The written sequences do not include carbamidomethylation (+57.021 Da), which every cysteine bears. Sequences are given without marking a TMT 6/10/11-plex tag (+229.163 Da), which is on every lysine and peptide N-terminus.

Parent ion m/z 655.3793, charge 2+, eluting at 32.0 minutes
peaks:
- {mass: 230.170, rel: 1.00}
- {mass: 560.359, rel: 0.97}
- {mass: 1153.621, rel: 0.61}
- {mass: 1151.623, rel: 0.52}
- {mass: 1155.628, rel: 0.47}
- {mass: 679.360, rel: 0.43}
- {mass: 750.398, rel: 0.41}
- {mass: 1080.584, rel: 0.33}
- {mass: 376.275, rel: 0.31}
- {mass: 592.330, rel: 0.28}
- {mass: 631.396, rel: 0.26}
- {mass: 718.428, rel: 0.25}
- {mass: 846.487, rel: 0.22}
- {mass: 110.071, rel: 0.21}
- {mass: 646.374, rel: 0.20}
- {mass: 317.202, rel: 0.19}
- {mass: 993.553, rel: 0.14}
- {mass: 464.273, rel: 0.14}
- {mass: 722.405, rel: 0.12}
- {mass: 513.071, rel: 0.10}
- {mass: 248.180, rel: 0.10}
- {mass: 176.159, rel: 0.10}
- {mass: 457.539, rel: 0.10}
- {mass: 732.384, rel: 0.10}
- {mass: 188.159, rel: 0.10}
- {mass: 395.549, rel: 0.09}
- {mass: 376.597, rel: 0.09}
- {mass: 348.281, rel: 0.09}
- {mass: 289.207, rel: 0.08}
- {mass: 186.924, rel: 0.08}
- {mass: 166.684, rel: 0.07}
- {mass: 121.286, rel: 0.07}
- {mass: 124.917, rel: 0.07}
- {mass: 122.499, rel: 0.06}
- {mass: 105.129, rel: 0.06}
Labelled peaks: y1 +K at 376.275, y3 +PS at 560.359, y4 +A at 631.396, y5 +S at 718.428, y7 +GA at 846.487, y8 +F at 993.553, b1 +S at 317.202, b2 +F at 464.273, b4 +GA at 592.330, b5 +S at 679.360, b6 +A at 750.398, b6-18 at 732.384, a1 at 289.207, a6 at 722.405, precursor-18^2 at 646.374, whole tag at 230.170
Proposed peptides:
1. SFGASAPSK (confidence 99%)
Mods: only the fixed ones | Formula: C53[13C]8H98N12[15N]2O17 | Matched intensity: 61% | Bond coverage: 6 of 8 | From protein: PDZ domain-containing protein (ALPK3, A0ABI7XKR1) | Precursor neutral mass: 1308.744 Da | Order not fixed by the main ion series: G3-A4, P7-S8

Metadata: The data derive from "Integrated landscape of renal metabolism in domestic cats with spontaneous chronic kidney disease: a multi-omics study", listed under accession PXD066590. Sample species: Felis catus. Conditions of this sample: material: kidney medulla. Digestion enzyme: trypsin. The data come from Orbitrap Fusion Lumos.